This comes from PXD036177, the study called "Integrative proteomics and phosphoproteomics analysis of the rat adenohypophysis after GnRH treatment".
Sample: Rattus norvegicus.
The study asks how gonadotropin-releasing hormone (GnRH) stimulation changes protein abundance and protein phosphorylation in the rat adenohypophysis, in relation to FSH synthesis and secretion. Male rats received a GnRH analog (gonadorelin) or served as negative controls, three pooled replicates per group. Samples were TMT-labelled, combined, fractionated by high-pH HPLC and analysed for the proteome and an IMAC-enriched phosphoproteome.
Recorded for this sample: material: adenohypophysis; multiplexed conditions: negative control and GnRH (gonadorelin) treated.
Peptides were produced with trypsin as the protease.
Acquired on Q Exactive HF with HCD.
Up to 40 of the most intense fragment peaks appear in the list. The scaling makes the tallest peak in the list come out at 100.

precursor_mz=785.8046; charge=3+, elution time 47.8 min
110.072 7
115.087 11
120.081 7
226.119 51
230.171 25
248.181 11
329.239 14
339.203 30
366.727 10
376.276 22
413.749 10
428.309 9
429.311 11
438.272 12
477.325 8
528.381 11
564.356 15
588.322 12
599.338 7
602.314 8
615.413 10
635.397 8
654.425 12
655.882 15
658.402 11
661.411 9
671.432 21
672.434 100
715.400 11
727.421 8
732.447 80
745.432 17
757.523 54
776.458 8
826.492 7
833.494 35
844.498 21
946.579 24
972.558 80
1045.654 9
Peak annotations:
m/z 376.276: y1
m/z 477.325: y2
m/z 564.356: y3
m/z 635.397: y4
m/z 732.447: y5
m/z 366.727: y5 2+
m/z 833.494: y6
m/z 946.579: y7
m/z 1045.654: y8
m/z 329.239: b1
m/z 658.402: b4
m/z 745.432: b5
m/z 844.498: b6
m/z 972.558: b7
m/z 727.421: b5-H2O
m/z 826.492: b6-H2O
m/z 226.119: int(QP)
m/z 339.203: int(PQL)
m/z 438.272: int(PQLV)
m/z 230.171: intact tag
Top candidate: (tmt)-VSLESVQPQLVITPASTK(tmt)
How sure: very high, 99%
PTMs: a TMT 6/10/11-plex tag on the N-terminus and a TMT 6/10/11-plex tag on K18
Chemical formula: C100[13C]8H185N23[15N]2O32
Intensity explained: 59%
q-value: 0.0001
Organism: Rattus norvegicus
Measured neutral mass: 2354.392 Da